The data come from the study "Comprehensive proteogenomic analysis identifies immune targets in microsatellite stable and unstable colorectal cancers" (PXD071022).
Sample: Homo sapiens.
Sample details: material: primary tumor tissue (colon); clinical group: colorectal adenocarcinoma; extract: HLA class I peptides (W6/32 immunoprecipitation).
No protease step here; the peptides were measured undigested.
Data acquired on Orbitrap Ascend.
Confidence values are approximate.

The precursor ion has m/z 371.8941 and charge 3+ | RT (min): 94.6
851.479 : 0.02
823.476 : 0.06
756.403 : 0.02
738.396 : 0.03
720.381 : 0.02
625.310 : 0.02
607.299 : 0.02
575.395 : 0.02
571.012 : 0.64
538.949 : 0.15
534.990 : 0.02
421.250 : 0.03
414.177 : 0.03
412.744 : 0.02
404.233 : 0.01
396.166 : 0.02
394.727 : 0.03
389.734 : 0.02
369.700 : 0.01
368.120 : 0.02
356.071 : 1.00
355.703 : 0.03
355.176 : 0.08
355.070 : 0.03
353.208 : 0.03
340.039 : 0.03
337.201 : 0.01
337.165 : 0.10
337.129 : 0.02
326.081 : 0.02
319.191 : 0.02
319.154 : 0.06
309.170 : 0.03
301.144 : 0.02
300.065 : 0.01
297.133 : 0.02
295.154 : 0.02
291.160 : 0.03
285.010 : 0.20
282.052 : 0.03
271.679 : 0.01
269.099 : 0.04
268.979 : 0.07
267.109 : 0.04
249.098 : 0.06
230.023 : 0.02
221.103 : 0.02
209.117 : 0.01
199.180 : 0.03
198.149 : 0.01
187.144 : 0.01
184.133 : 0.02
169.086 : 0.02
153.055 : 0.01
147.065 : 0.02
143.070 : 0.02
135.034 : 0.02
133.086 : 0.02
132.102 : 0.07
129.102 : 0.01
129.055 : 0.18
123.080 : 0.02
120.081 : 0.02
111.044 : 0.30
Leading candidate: EHFKTILLL
Certainty: good
PTMs: none; Molecular formula: C54H88N12O13; Calculated mass: 1112.6594 Da; Intensity explained: 8%; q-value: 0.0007; Precursor neutral mass: 1112.660 Da; Stretches of unproven order: E1-H2, K4-I6
Matched peaks: 132.102: y1, 267.109: b2, 414.177: b3, 756.403: b6, 249.098: b2-H2O, 396.166: b3-H2O, 625.310: b5-H2O, 738.396: b6-H2O, 369.700: b6-H2O++, 851.479: b7-H2O, 120.081: imm(F)